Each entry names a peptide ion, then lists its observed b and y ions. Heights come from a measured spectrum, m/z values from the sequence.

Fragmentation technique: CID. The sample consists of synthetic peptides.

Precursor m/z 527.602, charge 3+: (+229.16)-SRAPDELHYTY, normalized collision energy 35
picco 182.081: 5.1 (y1)
picco 237.155: 7.7 (b2++)
picco 283.129: 20.5 (y2)
picco 378.714: 18.0 (b5++)
picco 443.235: 10.3 (b6++)
picco 446.192: 7.7 (y3)
picco 473.303: 12.8 (b2)
picco 499.777: 12.8 (b7++)
picco 519.232: 7.7 (y8++)
picco 554.751: 10.3 (y9++)
picco 568.307: 100.0 (b8++)
picco 649.838: 66.7 (b9++)
picco 700.362: 15.4 (b10++)
picco 825.378: 2.6 (y6)

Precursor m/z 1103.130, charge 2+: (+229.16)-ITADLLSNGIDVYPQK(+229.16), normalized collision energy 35
picco 343.254: 5.0 (b1)
picco 376.276: 12.0 (y1)
picco 444.302: 6.0 (b2)
picco 504.334: 3.0 (y2)
picco 515.339: 6.0 (b3)
picco 601.387: 100.0 (y3)
picco 630.366: 56.0 (b4)
picco 631.851: 22.0 (y9++)
picco 743.450: 27.0 (b5)
picco 764.450: 41.0 (y4)
picco 856.534: 40.0 (b6)
picco 863.519: 36.0 (y5)
picco 943.566: 21.0 (b7)
picco 978.546: 17.0 (y6)
picco 1057.609: 6.0 (b8)
picco 1091.630: 3.0 (y7)
picco 1114.631: 3.0 (b9)
picco 1148.651: 82.0 (y8)
picco 1227.715: 5.0 (b10)
picco 1262.694: 4.0 (y9)
picco 1342.742: 12.0 (b11)
picco 1349.726: 7.0 (y10)
picco 1441.810: 9.0 (b12)
picco 1462.810: 3.0 (y11)
picco 1575.894: 5.0 (y12)
picco 1604.873: 10.0 (b13)

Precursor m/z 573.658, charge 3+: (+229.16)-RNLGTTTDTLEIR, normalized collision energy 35
picco 175.119: 4.0 (y1)
picco 250.661: 2.0 (b2++)
picco 288.203: 24.0 (y2)
picco 307.203: 1.0 (b3++)
picco 335.714: 2.0 (b4++)
picco 386.271: 3.0 (b1)
picco 417.246: 4.0 (y3)
picco 436.761: 4.0 (b6++)
picco 487.285: 4.0 (b7++)
picco 530.330: 6.0 (y4)
picco 544.799: 74.0 (b8++)
picco 553.788: 5.0 (y10++)
picco 595.322: 14.0 (b9++)
picco 613.398: 2.0 (b3)
picco 631.377: 27.0 (y5)
picco 651.864: 17.0 (b10++)
picco 670.420: 1.0 (b4)
picco 716.386: 100.0 (b11++)
picco 746.404: 10.0 (y6)
picco 771.467: 2.0 (b5)
picco 772.928: 8.0 (b12++)
picco 847.452: 8.0 (y7)
picco 948.500: 4.0 (y8)

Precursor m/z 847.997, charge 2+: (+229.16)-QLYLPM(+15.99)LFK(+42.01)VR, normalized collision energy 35
picco 358.229: 39.0 (b1)
picco 444.293: 6.0 (y3)
picco 471.313: 44.0 (b2)
picco 591.361: 3.0 (y4)
picco 634.376: 64.0 (b3)
picco 704.445: 6.0 (y5)
picco 711.407: 2.0 (b9++)
picco 747.460: 100.0 (b4)
picco 948.534: 57.0 (y7)
picco 991.548: 2.0 (b6)
picco 1061.618: 23.0 (y8)
picco 1104.632: 4.0 (b7)
picco 1224.681: 26.0 (y9)
picco 1251.701: 6.0 (b8)
picco 1337.765: 20.0 (y10)
picco 1421.806: 1.0 (b9)
picco 1520.875: 7.0 (b10)

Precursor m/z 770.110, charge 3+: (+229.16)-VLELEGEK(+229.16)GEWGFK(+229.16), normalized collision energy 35
picco 329.239: 21.0 (b1)
picco 376.276: 17.0 (y1)
picco 442.323: 14.0 (b2)
picco 523.344: 13.0 (y2)
picco 571.365: 34.0 (b3)
picco 580.366: 33.0 (y3)
picco 655.387: 59.0 (y7++)
picco 678.911: 25.0 (b8++)
picco 684.449: 16.0 (b4)
picco 707.421: 23.0 (b9++)
picco 719.908: 7.0 (y8++)
picco 748.419: 60.0 (y9++)
picco 766.445: 3.0 (y4)
picco 771.943: 4.0 (b10++)
picco 812.940: 14.0 (y10++)
picco 813.492: 51.0 (b5)
picco 864.982: 27.0 (b11++)
picco 869.482: 54.0 (y11++)
picco 870.513: 9.0 (b6)
picco 893.493: 20.0 (b12++)
picco 895.488: 6.0 (y5)
picco 934.004: 36.0 (y12++)
picco 952.509: 24.0 (y6)
picco 967.027: 14.0 (b13++)
picco 990.546: 100.0 (y13++)
picco 999.556: 23.0 (b7)
picco 1309.767: 2.0 (y7)
picco 1495.831: 2.0 (y9)
picco 1542.878: 2.0 (b10)

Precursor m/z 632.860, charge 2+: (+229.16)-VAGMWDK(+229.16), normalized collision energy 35
picco 329.239: 34.0 (b1)
picco 376.276: 100.0 (y1)
picco 400.276: 20.0 (b2)
picco 457.297: 15.0 (b3)
picco 491.303: 13.0 (y2)
picco 588.338: 20.0 (b4)
picco 677.382: 24.0 (y3)
picco 774.417: 9.0 (b5)
picco 808.422: 9.0 (y4)
picco 865.444: 33.0 (y5)
picco 889.444: 90.0 (b6)
picco 936.481: 57.0 (y6)

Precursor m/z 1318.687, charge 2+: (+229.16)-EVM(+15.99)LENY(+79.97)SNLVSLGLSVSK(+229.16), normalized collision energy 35
picco 376.276: 3.0 (y1)
picco 458.281: 10.0 (b2)
picco 463.308: 19.0 (y2)
picco 562.376: 8.0 (y3)
picco 605.317: 8.0 (b3)
picco 649.408: 27.0 (y4)
picco 718.401: 6.0 (b4)
picco 762.492: 6.0 (y5)
picco 819.514: 56.0 (y6)
picco 847.443: 17.0 (b5)
picco 932.598: 24.0 (y7)
picco 961.486: 9.0 (b6)
picco 1016.532: 2.0 (y16++)
picco 1019.630: 100.0 (y8)
picco 1090.050: 1.0 (y17++)
picco 1118.698: 28.0 (y9)
picco 1204.516: 12.0 (b7)
picco 1231.782: 13.0 (y10)
picco 1291.548: 7.0 (b8)
picco 1345.825: 11.0 (y11)
picco 1405.591: 8.0 (b9)
picco 1432.857: 17.0 (y12)
picco 1518.675: 19.0 (b10)
picco 1617.743: 43.0 (b11)
picco 1675.887: 7.0 (y13)
picco 1704.775: 2.0 (b12)
picco 1789.930: 20.0 (y14)
picco 1817.859: 3.0 (b13)
picco 1874.881: 4.0 (b14)
picco 1918.972: 1.0 (y15)
picco 1987.965: 9.0 (b15)

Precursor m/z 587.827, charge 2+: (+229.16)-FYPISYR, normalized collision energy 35
picco 175.119: 13.0 (y1)
picco 338.182: 7.0 (y2)
picco 377.239: 62.0 (b1)
picco 425.214: 5.0 (y3)
picco 538.298: 2.0 (y4)
picco 540.302: 100.0 (b2)
picco 635.351: 84.0 (y5)
picco 637.355: 13.0 (b3)
picco 750.439: 97.0 (b4)
picco 798.414: 88.0 (y6)
picco 837.471: 82.0 (b5)
picco 1000.534: 29.0 (b6)

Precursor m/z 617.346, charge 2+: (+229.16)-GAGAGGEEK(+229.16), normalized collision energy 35
picco 287.192: 23.0 (b1)
picco 346.195: 3.0 (y4++)
picco 358.229: 46.0 (b2)
picco 374.706: 6.0 (y5++)
picco 376.276: 79.0 (y1)
picco 415.250: 34.0 (b3)
picco 438.735: 5.0 (y7++)
picco 474.253: 2.0 (y8++)
picco 486.287: 39.0 (b4)
picco 505.318: 82.0 (y2)
picco 543.309: 17.0 (b5)
picco 600.330: 60.0 (b6)
picco 634.361: 15.0 (y3)
picco 691.382: 13.0 (y4)
picco 729.373: 64.0 (b7)
picco 748.404: 64.0 (y5)
picco 819.441: 31.0 (y6)
picco 858.415: 68.0 (b8)
picco 876.462: 100.0 (y7)
picco 947.500: 35.0 (y8)

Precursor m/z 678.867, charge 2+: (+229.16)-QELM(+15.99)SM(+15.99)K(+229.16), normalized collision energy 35
picco 358.229: 33.3 (b1)
picco 487.271: 100.0 (b2)
picco 600.355: 66.7 (b3)
picco 870.463: 33.3 (y5)
picco 999.505: 33.3 (y6)